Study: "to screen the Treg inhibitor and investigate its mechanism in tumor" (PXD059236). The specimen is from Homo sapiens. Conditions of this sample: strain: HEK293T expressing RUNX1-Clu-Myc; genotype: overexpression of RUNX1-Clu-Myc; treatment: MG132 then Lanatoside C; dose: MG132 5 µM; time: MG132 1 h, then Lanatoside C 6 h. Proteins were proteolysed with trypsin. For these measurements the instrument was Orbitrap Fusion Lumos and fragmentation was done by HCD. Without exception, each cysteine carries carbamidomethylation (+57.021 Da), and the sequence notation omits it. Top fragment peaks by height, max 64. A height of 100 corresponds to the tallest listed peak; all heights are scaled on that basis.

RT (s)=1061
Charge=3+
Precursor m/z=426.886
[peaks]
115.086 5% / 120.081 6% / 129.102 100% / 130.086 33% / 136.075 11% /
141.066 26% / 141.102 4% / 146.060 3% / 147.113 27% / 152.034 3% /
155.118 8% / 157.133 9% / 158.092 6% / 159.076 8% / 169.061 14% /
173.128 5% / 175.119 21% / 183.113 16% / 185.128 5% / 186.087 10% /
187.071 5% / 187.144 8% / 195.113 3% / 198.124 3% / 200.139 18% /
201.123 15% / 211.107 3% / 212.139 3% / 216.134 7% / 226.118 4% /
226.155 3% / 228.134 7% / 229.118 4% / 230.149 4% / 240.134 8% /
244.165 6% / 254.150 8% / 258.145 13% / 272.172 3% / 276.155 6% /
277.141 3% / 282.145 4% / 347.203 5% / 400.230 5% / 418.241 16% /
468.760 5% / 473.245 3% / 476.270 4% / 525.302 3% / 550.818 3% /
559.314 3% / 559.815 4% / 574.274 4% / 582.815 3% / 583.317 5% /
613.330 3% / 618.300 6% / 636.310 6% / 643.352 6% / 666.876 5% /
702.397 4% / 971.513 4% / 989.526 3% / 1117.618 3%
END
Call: ADINTKW[+31.9898]AATR (confidence 0.90)
Modifications: dioxidation on W7
Elemental formula: C54H87N17O19
Explained intensity: 17%
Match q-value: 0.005
Stretches of unproven order: A1-D2, I3-K6, A9-T10
What each peak is:
mz,ion
158.092,y1-NH3
159.076,a2
169.061,b2-H2O
175.119,y1
187.071,b2
282.145,b3-H2O
347.203,y3
400.230,y4-H2O
418.241,y4
618.300,y5-H2O
636.310,y5